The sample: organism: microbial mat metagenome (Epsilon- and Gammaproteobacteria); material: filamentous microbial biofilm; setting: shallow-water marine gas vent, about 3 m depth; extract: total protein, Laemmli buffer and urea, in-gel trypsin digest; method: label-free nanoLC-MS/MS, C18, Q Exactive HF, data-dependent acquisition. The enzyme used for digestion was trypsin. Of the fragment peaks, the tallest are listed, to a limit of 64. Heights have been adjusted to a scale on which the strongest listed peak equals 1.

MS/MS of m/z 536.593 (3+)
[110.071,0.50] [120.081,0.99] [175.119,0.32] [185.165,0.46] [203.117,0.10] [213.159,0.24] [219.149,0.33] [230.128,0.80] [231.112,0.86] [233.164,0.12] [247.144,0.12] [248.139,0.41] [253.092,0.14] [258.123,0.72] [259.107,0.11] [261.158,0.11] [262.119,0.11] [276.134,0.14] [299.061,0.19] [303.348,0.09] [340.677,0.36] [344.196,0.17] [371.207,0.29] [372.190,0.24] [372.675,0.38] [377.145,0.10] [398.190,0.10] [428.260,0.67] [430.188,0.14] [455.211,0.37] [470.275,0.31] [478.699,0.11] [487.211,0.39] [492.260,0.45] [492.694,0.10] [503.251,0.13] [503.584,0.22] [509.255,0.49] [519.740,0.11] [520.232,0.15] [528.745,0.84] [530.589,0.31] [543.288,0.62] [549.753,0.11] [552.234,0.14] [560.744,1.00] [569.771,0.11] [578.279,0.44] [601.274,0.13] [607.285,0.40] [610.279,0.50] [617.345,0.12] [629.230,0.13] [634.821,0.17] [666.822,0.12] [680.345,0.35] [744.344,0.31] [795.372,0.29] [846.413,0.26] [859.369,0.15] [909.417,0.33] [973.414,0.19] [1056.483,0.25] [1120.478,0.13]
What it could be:
* QFIVFNDHDGLM(ox)R - 0.99
Mods: oxidation on M12
Chemical formula: C71H106N20O21S
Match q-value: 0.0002
Precursor neutral mass: 1606.757 Da
Residues the ladder does not order: Q1-F2, G10-M12
Peak assignments: y1 at 175.119 | y4 at 492.260 | y5 at 607.285 | y6 at 744.344 | y6++ at 372.675 | y7 at 859.369 | y7++ at 430.188 | y8 at 973.414 | y8++ at 487.211 | y9 at 1120.478 | y9++ at 560.744 | y10++ at 610.279 | y11++ at 666.822 | b2 at 276.134 | y4-CH4SO at 428.260 | y5-CH4SO at 543.288 | y6-CH4SO at 680.345 | y6-CH4SO++ at 340.677 | y7-CH4SO at 795.372 | y7-CH4SO++ at 398.190 | y8-CH4SO at 909.417 | y8-CH4SO++ at 455.211 | y8-NH3++ at 478.699 | y9-CH4SO at 1056.483 | y9-CH4SO++ at 528.745 | y9-NH3++ at 552.234 | y10-CH4SO++ at 578.279 | y10-H2O++ at 601.274 | y11-CH4SO++ at 634.821 | b2-H2O at 258.123 | b2-NH3 at 259.107 | b3-H2O at 371.207 | b3-NH3 at 372.190 | b4-H2O at 470.275 | b5-H2O at 617.345 | b7-H2O at 846.413 | b9-H2O++ at 549.753 | a2 at 248.139 | precursor-H2O+++ at 530.589 | int. IV-CO at 185.165 | int. IV at 213.159 | int. VF-CO at 219.149 | int. FI-CO at 233.164 | int. VF at 247.144 | int. DH at 253.092 | int. FI at 261.158 | int. FN at 262.119 | int. FND at 377.145 | Imm-H at 110.071 | Imm-F at 120.081